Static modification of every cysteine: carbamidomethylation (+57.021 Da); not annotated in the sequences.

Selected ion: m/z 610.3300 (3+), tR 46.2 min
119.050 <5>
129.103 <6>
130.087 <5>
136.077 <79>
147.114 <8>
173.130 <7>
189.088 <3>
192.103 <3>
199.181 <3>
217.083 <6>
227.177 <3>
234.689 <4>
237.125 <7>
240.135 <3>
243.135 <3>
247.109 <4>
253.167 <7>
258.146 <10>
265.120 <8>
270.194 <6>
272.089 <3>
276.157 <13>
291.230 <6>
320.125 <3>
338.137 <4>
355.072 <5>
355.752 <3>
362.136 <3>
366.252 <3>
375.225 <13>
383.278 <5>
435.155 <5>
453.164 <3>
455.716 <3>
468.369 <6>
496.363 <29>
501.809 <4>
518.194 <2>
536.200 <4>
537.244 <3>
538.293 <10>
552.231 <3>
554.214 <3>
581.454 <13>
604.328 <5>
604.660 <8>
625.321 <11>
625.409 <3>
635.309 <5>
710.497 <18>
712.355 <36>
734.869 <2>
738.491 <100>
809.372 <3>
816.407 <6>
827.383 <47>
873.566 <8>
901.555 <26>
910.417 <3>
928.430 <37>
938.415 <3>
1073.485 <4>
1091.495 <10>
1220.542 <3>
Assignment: IRLLLEYTDSSYVEK
Chance of being right: 99%
Mods: none; Elemental formula: C83H133N19O27; Error: +3.5 ppm; Bonds covered: 13 of 14; From protein: Glutathione S-transferase Mu 5 (GSTM5, P46439); Location: 17-31
Identified fragments: 129.103 is y1-H2O, 130.087 is y1-NH3, 136.077 is Y immonium, 147.114 is y1, 189.088 is internal TD-CO, 199.181 is internal LL-CO, 217.083 is internal TD, 227.177 is internal LL, 237.125 is internal YT-CO, 243.135 is internal LE, 247.109 is internal YT-H2O, 253.167 is b2-NH3, 258.146 is y2-H2O, 265.120 is internal YT, 270.194 is b2, 276.157 is y2, 320.125 is internal SSY-H2O, 338.137 is internal SSY, 366.252 is b3-NH3, 375.225 is y3, 383.278 is b3, 453.164 is internal DSSY, 455.716 is y8-H2O(2+), 468.369 is a4, 496.363 is b4, 501.809 is b8(2+), 537.244 is y9-H2O(2+), 538.293 is y4, 604.328 is precursor-H2O(3+), 604.660 is precursor-NH3(3+), 625.321 is y5, 710.497 is a6, 712.355 is y6, 738.491 is b6, 809.372 is y7-H2O, 827.383 is y7, 873.566 is a7, 901.555 is b7, 910.417 is y8-H2O, 928.430 is y8, 1073.485 is y9-H2O, 1091.495 is y9, 1220.542 is y10

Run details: Species: Homo sapiens. Fragmentation method: HCD.